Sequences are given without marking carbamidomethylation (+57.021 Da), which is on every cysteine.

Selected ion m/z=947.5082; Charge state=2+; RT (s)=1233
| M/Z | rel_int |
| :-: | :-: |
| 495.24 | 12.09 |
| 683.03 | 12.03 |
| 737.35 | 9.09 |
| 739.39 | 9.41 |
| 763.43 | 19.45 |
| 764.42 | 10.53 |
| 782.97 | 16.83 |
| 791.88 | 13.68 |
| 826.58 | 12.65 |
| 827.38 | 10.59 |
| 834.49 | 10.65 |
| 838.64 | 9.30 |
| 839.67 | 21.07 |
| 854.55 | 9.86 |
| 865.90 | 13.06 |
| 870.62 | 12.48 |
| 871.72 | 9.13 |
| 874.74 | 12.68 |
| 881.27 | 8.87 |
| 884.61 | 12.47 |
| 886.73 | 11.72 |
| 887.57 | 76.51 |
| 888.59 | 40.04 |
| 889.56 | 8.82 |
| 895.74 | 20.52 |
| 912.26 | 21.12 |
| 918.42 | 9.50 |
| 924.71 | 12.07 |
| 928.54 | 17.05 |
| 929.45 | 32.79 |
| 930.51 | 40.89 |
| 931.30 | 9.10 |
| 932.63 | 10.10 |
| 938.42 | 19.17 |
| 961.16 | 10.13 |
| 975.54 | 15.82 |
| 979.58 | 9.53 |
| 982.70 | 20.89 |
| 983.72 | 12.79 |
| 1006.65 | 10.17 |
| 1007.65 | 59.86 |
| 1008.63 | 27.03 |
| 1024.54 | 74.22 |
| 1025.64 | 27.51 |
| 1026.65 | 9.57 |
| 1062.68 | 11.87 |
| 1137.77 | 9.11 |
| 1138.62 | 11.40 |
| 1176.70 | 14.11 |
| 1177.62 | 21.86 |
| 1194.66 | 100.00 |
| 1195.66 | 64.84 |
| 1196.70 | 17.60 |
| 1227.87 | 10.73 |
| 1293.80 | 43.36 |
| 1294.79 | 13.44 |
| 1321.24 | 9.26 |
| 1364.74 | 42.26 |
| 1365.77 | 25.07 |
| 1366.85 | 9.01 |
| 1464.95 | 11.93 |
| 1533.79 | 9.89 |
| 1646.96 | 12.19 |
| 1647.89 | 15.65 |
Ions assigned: y11 at 1194.66; y8 at 887.57; y9 at 1024.54; y11 isotope at 1195.66; b11 at 1007.65; y12 at 1293.80; y13 at 1364.74; y8 isotope at 888.59; y9 isotope at 1025.64; b11 isotope at 1008.63; y13 isotope at 1365.77; y11-17 at 1177.62; y18(2+) at 912.26; parent-18(2+) at 938.42; y15(2+) at 782.97; y11-18 at 1176.70; y12 isotope at 1294.79; y16(2+) at 826.58; b17 at 1646.96; y13(2+) at 683.03; b16 at 1533.79; a11 at 979.58; b9-18 at 739.39; y10 at 1137.77
What it could be:
* ANGSTVAVGIHPSNVEITK (secure)
Formula: C81H136N24O28; Calculated mass: 1892.9956 Da; Precursor mass error: +3.3 ppm; Matched intensity: 58%; Bonds covered: 11 of 18; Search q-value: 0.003; Protein match: 60S_ribosomal_protein_L26_-_putative (LINF_240026700, A0A6L0XFM0); Protein's organism: Leishmania infantum; Order taken from the database: N2-G3, T5-V6, P12-E16, T18-K19

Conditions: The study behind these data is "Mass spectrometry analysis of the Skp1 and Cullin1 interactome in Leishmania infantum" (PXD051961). Sample species: Leishmania infantum. Conditions of this sample: material: promastigote cells; genotype: 3xmyc-mCherry::SKP1 tagged; treatment: anti-myc pull-down, bait SKP1; extract: anti-myc immunoprecipitate, on-bead tryptic digest. Digestion enzyme: trypsin. For these measurements the instrument was LTQ Orbitrap Velos and fragmentation was done by CID. Fragments were measured at unit resolution, so match them within 0.5 m/z.